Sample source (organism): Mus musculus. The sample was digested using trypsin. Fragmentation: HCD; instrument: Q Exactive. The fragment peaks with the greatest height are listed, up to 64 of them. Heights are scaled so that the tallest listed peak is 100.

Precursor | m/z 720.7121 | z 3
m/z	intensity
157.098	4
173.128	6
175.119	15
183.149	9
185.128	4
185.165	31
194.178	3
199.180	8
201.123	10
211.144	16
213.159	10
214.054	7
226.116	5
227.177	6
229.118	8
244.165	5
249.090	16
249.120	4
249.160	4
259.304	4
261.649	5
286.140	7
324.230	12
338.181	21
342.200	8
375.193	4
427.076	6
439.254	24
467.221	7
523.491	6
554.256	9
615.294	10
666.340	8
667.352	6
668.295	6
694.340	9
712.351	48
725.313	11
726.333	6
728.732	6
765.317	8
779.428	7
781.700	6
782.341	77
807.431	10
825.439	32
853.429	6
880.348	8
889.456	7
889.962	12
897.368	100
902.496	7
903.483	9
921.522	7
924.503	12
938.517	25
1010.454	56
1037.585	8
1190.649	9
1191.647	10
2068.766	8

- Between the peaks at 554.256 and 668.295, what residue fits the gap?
  The gap amounts to 114.039; the matching residue is asparagine (N) at residue mass 114.043.

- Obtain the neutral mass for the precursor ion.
  M = (m/z − 1.00728) × 3 = 2159.114 Da.

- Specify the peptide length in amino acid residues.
  The peptide is 20 residues long.

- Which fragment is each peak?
  175.119 y1; 183.149 int PL-CO; 185.165 a2; 199.180 int LL-CO; 201.123 int LD-CO; 211.144 int PL; 213.159 b2; 227.177 int LL; 229.118 int LD; 286.140 int GDI; 324.230 int PLL; 338.181 y2; 342.200 int LLD; 439.254 int PLLD; 467.221 y3; 554.256 y4; 668.295 y5; 725.313 y6; 765.317 y7-NH3; 782.341 y7; 880.348 y8-NH3; 897.368 y8; 924.503 b9; 1010.454 y9; 1037.585 b10

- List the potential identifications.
  LVPLLDTGDIIIDGGNSEYR
Confidence: very strong

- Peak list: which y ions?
  y1, y2, y3, y4, y5, y6, y7, y8 and y9.

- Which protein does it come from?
  6-phosphogluconate dehydrogenase, decarboxylating (Pgd, Q9DCD0), residues 88 to 107.

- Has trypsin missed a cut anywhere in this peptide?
  None were missed.

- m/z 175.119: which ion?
  m/z 175.119 is identified as y1, representing the last residue (R), charge 1+.